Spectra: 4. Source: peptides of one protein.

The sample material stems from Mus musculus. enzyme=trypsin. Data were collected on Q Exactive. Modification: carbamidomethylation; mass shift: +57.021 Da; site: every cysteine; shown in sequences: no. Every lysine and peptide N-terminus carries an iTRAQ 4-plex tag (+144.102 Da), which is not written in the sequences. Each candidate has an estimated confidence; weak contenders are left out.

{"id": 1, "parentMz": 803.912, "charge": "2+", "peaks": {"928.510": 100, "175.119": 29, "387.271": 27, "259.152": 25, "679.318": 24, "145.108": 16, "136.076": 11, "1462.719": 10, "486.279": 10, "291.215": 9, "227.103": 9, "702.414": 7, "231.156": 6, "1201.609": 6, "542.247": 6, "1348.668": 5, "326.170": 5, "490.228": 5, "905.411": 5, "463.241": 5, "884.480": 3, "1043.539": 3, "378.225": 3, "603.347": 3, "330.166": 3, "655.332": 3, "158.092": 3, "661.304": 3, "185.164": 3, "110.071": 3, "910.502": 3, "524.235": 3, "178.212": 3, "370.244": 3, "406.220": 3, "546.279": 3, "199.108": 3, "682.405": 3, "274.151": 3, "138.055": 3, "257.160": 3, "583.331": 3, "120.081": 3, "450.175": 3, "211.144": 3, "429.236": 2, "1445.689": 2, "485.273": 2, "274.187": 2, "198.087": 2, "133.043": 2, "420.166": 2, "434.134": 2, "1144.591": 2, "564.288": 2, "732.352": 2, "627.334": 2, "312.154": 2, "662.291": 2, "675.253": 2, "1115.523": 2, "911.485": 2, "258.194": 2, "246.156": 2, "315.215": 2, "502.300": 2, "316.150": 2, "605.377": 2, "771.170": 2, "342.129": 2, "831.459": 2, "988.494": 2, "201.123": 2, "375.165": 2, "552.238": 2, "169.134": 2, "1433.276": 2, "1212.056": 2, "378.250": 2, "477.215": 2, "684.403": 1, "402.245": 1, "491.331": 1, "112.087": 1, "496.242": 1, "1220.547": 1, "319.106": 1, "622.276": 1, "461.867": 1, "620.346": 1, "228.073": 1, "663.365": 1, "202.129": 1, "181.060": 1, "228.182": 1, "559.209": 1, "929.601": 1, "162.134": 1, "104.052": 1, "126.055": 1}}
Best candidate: NFGTDPEVTDLVR
Confidence in the match: 99%
Alternative assignments: none
Annotated peaks: 928.510 is y8, 175.119 is y1, 387.271 is y3, 259.152 is b1, 679.318 is b5, 145.108 is cleaved tag, 227.103 is internal PE, 702.414 is y6, 231.156 is a1, 1201.609 is y11, 542.247 is internal PEVTD, 1348.668 is y12, 326.170 is internal PEV, 905.411 is b7, 463.241 is b3, 1043.539 is y9, 378.225 is a2, 603.347 is y5, 330.166 is internal EVT, 655.332 is internal PEVTDL, 158.092 is y1-NH3, 661.304 is b5-H2O, 910.502 is y8-H2O, 370.244 is y3-NH3, 406.220 is b2, 546.279 is b4-H2O, 199.108 is internal PE-CO, 257.160 is y2-NH3, 120.081 is imm. F, 429.236 is internal VTDL, 485.273 is y4-NH3, 274.187 is y2, 1144.591 is y10, 564.288 is b4, 312.154 is internal EVT-H2O, 662.291 is b5-NH3, 911.485 is y8-NH3, 502.300 is y4, 316.150 is internal VTD, 342.129 is internal DPE, 831.459 is y7, 201.123 is internal VT, 684.403 is y6-H2O, 112.087 is imm. R-NH3, 1220.547 is b10

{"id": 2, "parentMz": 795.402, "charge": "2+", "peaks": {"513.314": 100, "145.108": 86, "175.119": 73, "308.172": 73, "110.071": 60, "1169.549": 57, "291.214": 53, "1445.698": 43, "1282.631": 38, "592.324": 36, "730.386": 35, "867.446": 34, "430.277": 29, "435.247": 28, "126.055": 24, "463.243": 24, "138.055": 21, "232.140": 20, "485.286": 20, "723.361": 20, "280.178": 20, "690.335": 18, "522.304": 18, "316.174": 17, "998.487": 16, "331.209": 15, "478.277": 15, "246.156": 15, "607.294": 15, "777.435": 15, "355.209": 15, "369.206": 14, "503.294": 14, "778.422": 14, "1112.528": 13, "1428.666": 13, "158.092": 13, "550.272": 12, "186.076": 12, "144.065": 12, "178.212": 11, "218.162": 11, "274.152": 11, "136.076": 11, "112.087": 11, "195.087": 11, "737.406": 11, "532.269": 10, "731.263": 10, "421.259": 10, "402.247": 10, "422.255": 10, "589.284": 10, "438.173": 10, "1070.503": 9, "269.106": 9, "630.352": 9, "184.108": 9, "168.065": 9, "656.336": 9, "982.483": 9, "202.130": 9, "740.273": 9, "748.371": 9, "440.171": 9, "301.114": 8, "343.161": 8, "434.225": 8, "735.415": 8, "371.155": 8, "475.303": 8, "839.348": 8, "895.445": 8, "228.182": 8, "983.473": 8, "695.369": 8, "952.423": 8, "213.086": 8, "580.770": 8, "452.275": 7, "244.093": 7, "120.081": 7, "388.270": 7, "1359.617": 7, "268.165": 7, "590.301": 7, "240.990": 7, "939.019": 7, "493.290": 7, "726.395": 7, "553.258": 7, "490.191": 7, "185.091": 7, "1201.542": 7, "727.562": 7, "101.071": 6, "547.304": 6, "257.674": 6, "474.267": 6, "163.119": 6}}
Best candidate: YIGNMHGNEVVGR
Confidence in the match: 99%
Alternative assignments: none
Annotated peaks: 145.108 is cleaved tag, 175.119 is y1, 308.172 is b1, 110.071 is imm. H, 1169.549 is y11, 1282.631 is y12, 592.324 is b4, 730.386 is y7, 867.446 is y8, 430.277 is y4, 232.140 is y2, 723.361 is b5, 280.178 is a1, 998.487 is y9, 331.209 is y3, 478.277 is b3, 1112.528 is y10, 158.092 is y1-NH3, 136.076 is imm. Y, 112.087 is imm. R-NH3, 421.259 is b2, 438.173 is internal HGNE, 656.336 is y6-NH3, 440.171 is internal GNMH, 301.114 is internal GNE, 343.161 is internal NEV, 434.225 is y8++, 695.369 is a5, 580.770 is b9++

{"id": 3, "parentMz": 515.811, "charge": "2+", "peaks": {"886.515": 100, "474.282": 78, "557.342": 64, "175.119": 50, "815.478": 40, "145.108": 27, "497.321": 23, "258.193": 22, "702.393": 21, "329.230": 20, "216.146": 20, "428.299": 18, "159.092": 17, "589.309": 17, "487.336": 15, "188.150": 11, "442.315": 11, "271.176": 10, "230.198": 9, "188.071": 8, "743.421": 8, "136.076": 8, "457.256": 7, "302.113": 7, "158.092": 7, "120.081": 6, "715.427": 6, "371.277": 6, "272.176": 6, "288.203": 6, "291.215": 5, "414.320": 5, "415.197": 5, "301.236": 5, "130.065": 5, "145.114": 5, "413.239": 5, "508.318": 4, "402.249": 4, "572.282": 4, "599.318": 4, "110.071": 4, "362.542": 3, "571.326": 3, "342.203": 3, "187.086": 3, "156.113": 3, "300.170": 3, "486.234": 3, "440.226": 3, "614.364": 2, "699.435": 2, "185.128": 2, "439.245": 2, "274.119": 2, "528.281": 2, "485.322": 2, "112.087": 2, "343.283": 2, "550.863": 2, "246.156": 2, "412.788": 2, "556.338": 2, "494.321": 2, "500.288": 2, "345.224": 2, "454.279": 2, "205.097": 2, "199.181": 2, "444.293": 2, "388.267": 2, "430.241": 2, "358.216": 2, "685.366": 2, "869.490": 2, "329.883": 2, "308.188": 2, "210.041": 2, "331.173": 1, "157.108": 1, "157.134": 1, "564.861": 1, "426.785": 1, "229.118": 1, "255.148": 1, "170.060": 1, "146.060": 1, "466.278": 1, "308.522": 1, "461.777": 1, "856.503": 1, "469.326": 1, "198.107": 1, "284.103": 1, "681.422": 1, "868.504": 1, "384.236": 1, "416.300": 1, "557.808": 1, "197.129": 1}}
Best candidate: ALIDWIR
Confidence in the match: 99%
Alternative assignments: none
Annotated peaks: 474.282 is y3, 557.342 is b4, 175.119 is y1, 815.478 is y6, 145.108 is cleaved tag, 702.393 is y5, 329.230 is b2, 216.146 is b1, 159.092 is imm. W, 589.309 is y4, 188.150 is a1, 442.315 is b3, 271.176 is y2-NH3, 743.421 is b5, 457.256 is y3-NH3, 302.113 is internal DW, 158.092 is y1-NH3, 715.427 is a5, 272.176 is internal WI-CO, 288.203 is y2, 414.320 is a3, 415.197 is internal IDW, 301.236 is a2, 572.282 is y4-NH3, 342.203 is internal LID, 300.170 is internal WI, 274.119 is internal DW-CO, 528.281 is internal LIDW, 112.087 is imm. R-NH3, 685.366 is y5-NH3, 157.108 is y1-H2O, 229.118 is internal ID, 856.503 is b6

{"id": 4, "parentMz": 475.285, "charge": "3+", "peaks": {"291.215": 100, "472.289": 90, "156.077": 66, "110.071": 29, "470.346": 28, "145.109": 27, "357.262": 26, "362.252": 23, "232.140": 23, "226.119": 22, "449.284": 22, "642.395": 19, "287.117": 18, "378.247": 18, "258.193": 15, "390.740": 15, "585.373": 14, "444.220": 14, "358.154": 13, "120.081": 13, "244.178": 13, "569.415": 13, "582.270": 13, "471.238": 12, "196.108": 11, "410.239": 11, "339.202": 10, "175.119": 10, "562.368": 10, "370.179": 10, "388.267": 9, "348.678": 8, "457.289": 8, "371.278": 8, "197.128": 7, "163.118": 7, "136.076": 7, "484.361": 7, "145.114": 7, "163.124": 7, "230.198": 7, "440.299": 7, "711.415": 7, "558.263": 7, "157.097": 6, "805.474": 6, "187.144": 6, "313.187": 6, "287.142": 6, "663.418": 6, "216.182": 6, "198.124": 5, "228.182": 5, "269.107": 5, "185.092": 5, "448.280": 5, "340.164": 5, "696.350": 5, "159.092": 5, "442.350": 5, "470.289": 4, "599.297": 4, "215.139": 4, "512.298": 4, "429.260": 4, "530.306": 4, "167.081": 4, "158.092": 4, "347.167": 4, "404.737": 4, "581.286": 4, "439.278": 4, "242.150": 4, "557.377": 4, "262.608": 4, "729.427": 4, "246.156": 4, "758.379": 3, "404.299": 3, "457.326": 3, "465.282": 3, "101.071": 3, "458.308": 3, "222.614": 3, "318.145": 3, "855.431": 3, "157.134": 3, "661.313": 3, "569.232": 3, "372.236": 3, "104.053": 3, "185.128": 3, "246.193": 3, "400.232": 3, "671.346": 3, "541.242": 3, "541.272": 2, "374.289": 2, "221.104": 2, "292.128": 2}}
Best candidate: IVIVPSLNPDGR
Confidence in the match: 99%
Alternative assignments: none
Annotated peaks: 470.346 is b3, 145.109 is cleaved tag, 357.262 is b2, 232.140 is y2, 258.193 is b1, 444.220 is y4, 569.415 is b4, 175.119 is y1, 230.198 is a1, 558.263 is y5, 442.350 is a3, 158.092 is y1-NH3, 347.167 is y3, 758.379 is y7, 222.614 is y4++, 855.431 is y8, 671.346 is y6, 541.242 is y5-NH3

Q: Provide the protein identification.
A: Carboxypeptidase D (Cpd, O89001).

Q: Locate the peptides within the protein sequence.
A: ALIDWIR (239-245), YIGNMHGNEVVGR (558-570), NFGTDPEVTDLVR (583-595), IVIVPSLNPDGR (1027-1038).

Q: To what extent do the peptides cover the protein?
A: They cover 3% of the protein, 45 of its 1377 residues.